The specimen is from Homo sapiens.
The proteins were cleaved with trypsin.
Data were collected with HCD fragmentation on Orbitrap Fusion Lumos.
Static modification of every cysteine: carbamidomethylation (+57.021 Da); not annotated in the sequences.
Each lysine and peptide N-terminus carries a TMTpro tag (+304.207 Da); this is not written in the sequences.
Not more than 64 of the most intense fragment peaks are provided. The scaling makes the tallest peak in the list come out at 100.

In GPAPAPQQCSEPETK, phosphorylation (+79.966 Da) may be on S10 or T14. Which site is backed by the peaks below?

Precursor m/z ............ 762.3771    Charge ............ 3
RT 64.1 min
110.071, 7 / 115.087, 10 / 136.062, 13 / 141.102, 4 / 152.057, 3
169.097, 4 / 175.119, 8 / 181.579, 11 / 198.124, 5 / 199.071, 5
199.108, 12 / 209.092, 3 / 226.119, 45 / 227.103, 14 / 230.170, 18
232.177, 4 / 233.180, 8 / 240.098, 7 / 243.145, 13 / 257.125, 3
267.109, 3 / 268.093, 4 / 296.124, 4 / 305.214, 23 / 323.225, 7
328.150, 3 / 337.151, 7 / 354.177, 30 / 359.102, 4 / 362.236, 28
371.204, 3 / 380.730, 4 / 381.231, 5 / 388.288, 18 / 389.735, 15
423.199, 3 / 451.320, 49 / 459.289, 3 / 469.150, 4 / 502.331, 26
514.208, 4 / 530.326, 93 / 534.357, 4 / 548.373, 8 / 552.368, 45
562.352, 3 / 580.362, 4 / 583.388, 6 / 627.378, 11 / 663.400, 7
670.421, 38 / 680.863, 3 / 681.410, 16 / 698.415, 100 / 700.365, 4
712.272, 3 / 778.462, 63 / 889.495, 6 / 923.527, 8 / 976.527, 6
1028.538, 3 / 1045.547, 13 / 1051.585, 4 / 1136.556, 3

On the basis of y2 at 552.368, y3 at 681.410 and y4 at 778.462, the site that fits is S10, not T14. The modified site is S10, giving GPAPAPQQCS(ph)EPETK.

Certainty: high
Peak assignments:
| m/z | ion |
|---|---|
| 451.320 | y1 |
| 552.368 | y2 |
| 681.410 | y3 |
| 778.462 | y4 |
| 389.735 | y4^2 |
| 362.236 | b1 |
| 459.289 | b2 |
| 530.326 | b3 |
| 627.378 | b4 |
| 698.415 | b5 |
| 923.527 | b7 |
| 1051.585 | b8 |
| 534.357 | y2-H2O |
| 663.400 | y3-H2O |
| 380.730 | y4-H2O^2 |
| 889.495 | y5-H2O |
| 976.527 | y6-H3PO4 |
| 1136.556 | y7-H3PO4 |
| 502.331 | a3 |
| 670.421 | a5 |
| 141.102 | PA-CO internal |
| 169.097 | PA internal |
| 198.124 | PQ-CO internal |
| 199.108 | EP-CO internal |
| 209.092 | EP-H2O internal |
| 226.119 | PQ internal |
| 227.103 | EP internal |
| 257.125 | QQ internal |
| 328.150 | PET internal |
| 354.177 | PQQ internal |
| 514.208 | PQQC internal |
| 305.214 | intact tag |